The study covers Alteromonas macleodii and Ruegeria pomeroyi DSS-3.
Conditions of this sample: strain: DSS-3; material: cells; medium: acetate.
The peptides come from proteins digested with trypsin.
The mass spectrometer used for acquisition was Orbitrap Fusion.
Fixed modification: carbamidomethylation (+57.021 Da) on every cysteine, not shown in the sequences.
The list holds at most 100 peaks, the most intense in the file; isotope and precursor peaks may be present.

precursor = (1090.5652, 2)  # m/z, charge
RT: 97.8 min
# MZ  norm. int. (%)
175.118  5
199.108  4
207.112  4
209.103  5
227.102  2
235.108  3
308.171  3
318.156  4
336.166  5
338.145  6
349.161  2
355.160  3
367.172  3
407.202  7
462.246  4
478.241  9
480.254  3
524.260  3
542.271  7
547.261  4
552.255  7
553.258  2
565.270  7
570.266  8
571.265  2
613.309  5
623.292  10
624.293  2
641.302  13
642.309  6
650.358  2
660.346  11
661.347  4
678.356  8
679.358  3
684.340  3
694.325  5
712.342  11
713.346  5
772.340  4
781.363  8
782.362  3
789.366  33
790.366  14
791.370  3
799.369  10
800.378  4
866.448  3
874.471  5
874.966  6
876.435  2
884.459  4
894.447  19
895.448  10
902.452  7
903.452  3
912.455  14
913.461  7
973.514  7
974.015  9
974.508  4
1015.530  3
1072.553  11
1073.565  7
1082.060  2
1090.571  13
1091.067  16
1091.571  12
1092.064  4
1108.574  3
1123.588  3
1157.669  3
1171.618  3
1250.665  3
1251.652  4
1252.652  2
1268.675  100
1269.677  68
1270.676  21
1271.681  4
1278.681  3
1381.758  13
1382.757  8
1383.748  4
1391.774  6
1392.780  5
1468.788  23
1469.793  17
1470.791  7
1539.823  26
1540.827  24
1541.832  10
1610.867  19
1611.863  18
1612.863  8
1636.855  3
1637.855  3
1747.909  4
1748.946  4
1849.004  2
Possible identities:
#1 SFPTHAASLPVGLIPNCAATR: firm
PTMs: only the fixed ones
Mass error: -2.3 ppm
Explained intensity: 89%
Bonds covered: 13 of 20
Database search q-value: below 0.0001
Source protein: Fumarate hydratase class I (SPO1498, Q5LTB6)
Protein positions: 260-280
Fragment matches:
175.12,y1
199.11,internal PT
207.11,a2
209.10,internal HA
235.11,b2
318.16,internal PTH-H2O
336.17,internal PTH
367.17,internal HAAS
407.20,internal PTHA
478.24,internal PTHAA
542.27,a5
552.26,b5-H2O
553.26,b5-H2O isotope
565.27,internal PTHAAS
570.27,b5
571.27,b5 isotope
613.31,a6
623.29,b6-H2O
624.29,b6-H2O isotope
641.30,b6
642.31,b6 isotope
684.34,a7
694.33,b7-H2O
712.34,b7
713.35,b7 isotope
772.34,y7-NH3
781.36,b8-H2O
782.36,b8-H2O isotope
789.37,y7
790.37,y7 isotope
791.37,y7 2nd isotope
799.37,b8
800.38,b8 isotope
874.47,y17 2+
874.97,y17 2+ isotope
884.46,a9
894.45,b9-H2O
895.45,b9-H2O isotope
902.45,y8
903.45,y8 isotope
912.46,b9
913.46,b9 isotope
973.51,y19 2+
974.02,y19 2+ isotope
1015.53,y9
1072.55,y10
1073.57,y10 isotope
1090.57,parent 2+
1091.07,parent 2+ isotope
1091.57,parent 2+ 2nd isotope
1092.06,parent 2+ 3rd isotope
1108.57,b11
1171.62,y11
1250.67,y12-H2O
1251.65,y12-NH3
1252.65,y12-NH3 isotope
1268.68,y12
1269.68,y12 isotope
1270.68,y12 2nd isotope
1271.68,y12 3rd isotope
1278.68,b13
1381.76,y13
1382.76,y13 isotope
1391.77,b14
1392.78,b14 isotope
1468.79,y14
1469.79,y14 isotope
1470.79,y14 2nd isotope
1539.82,y15
1540.83,y15 isotope
1541.83,y15 2nd isotope
1610.87,y16
1611.86,y16 isotope
1612.86,y16 2nd isotope
1747.91,y17